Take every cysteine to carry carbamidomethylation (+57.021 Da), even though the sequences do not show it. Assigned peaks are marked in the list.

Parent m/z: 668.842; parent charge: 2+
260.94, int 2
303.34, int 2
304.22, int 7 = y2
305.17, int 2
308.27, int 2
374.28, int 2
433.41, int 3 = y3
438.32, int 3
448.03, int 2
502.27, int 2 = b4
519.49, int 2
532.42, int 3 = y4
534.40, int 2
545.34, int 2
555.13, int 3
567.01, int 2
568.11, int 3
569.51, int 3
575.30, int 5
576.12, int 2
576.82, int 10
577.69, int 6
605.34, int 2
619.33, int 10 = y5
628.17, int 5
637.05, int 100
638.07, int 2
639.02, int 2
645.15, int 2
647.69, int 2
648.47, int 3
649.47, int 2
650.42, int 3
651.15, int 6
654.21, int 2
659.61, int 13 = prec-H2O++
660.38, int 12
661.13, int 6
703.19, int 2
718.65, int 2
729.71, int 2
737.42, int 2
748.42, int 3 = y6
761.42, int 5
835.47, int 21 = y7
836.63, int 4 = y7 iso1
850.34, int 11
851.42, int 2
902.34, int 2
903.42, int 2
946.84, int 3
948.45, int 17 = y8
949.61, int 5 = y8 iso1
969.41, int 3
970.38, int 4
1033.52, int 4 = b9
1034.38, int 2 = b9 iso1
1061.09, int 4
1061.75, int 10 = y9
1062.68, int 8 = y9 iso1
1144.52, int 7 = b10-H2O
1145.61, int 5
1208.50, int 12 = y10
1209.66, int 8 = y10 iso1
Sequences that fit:
1. KM[+15.9949]ILSESVEER - 0.99
Molecular formula: C55H97N15O21S; Calculated monoisotopic mass: 1335.6704 Da; Backbone bonds with an ion: 9 of 10; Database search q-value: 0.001; Source protein: Pyruvate, phosphate dikinase (ppdK, A0A136WJ78); Species: Anaerotignum neopropionicum; Neutral mass: 1335.669 Da; Stretches of unproven order: E10-R11

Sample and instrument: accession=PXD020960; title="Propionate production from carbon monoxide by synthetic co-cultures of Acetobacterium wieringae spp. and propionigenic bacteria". Species in the dataset: Acetobacterium wieringae and Anaerotignum neopropionicum DSM 3847. Cell pellets lysed in SDS buffer with sonication; 60 µg protein run shortly on SDS-PAGE, lane cut into four slices, reduced, alkylated, in-gel trypsin digested, C18 cleanup; nanoLC C18 reversed phase, LTQ-Orbitrap XL positive mode, data-dependent CID MS/MS, label-free quantitation. Conditions of this sample: strain: Acetobacterium wieringae strain JM + Anaerotignum neopropionicum DSM 3847; material: cell pellet; treatment: carbon monoxide with 20 mM acetate; medium: basal medium with 1 mM formate, 0.1 g/L yeast extract, 20 mM acetate, CO/N2/CO2 (50:30:20) headspace; time: day 15; extract: SDS lysate, in-gel trypsin digest; fraction: gel slice 1. Proteolytic enzyme: trypsin. The fragmentation method was CID. Fragment masses are of low resolution, good to about 0.5 m/z.